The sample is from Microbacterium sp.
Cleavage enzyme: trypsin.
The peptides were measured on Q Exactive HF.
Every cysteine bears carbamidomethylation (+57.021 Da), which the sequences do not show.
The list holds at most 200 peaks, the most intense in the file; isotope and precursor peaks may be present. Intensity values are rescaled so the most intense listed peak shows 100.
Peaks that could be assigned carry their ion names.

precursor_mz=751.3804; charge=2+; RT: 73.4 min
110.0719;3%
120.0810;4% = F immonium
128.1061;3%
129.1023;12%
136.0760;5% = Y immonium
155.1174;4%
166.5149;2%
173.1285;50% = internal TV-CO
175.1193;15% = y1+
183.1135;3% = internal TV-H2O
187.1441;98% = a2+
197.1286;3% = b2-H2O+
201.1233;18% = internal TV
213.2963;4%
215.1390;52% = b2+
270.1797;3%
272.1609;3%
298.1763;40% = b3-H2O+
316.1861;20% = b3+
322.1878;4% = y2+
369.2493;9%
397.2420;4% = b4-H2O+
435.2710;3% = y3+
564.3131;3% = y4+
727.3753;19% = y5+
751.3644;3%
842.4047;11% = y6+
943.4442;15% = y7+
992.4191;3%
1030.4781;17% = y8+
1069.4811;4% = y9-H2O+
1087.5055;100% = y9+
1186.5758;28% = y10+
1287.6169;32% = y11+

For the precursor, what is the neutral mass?
Mass (neutral) 1500.746 Da, computed as (m/z − 1.00728) × 2.

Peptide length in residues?
A total of 13 residues.

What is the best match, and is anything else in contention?
TLTVGSTDYEIFR
ID confidence: 99%

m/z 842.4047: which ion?
You are looking at y6+ at m/z 842.4047, which corresponds to the last 6 residues (DYEIFR), charge 1+.

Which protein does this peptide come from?
Aconitate hydratase (acnA, A0A147EU82, Microbacterium testaceum), residues 12 to 24 (other genes whose proteins hold it: 5).